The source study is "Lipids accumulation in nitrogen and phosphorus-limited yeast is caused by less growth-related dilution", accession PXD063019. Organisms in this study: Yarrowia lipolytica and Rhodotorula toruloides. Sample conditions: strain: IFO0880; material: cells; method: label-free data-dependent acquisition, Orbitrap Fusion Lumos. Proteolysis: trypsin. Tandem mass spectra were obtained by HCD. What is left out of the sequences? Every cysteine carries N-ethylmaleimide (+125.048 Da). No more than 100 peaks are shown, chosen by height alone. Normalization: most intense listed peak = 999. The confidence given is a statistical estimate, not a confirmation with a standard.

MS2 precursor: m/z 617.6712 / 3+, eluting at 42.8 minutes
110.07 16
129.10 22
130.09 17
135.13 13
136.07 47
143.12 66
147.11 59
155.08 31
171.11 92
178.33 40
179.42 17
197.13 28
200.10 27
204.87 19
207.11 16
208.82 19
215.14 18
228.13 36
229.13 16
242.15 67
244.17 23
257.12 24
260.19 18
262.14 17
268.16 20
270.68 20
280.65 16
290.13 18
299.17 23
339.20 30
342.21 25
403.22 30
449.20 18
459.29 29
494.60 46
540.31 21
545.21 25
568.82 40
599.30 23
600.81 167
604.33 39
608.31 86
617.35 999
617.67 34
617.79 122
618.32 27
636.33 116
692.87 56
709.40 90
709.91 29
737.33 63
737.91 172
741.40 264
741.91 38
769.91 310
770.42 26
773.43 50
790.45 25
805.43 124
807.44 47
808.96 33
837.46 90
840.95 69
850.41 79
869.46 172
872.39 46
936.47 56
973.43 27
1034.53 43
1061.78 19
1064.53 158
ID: IGAAGPLAGGGVRPVGGM(+15.99)AAR
Estimated probability: 90%
Not ruled out: none in contention
Mods: oxidation on M18
Error: -1.5 ppm
Matched intensity: 47%
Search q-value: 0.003
Measured neutral mass: 1849.992 Da
Residues whose order the peaks leave open: G9-R21
Labelled peaks: 143.12 a2, 155.08 int. GP, 171.11 b2, 197.13 int. PV, 200.10 int. GAA, 229.13 y2-NH3, 242.15 b3, 257.12 int. GAAG, 268.16 int. GPL, 299.17 int. LAGG, 339.20 int. AGPL, 600.81 y13^2, 604.33 y14-CH4SO^2, 617.67 prec^3, 636.33 y14^2, 692.87 y15^2, 709.40 y16-CH4SO^2, 709.91 y16-CH4SO^2+i, 737.91 y17-CH4SO^2, 741.40 y16^2, 741.91 y16^2+i, 769.91 y17^2, 770.42 y17^2+i, 773.43 y18-CH4SO^2, 805.43 y18^2, 837.46 y20-CH4SO^2, 840.95 y19^2, 869.46 y20^2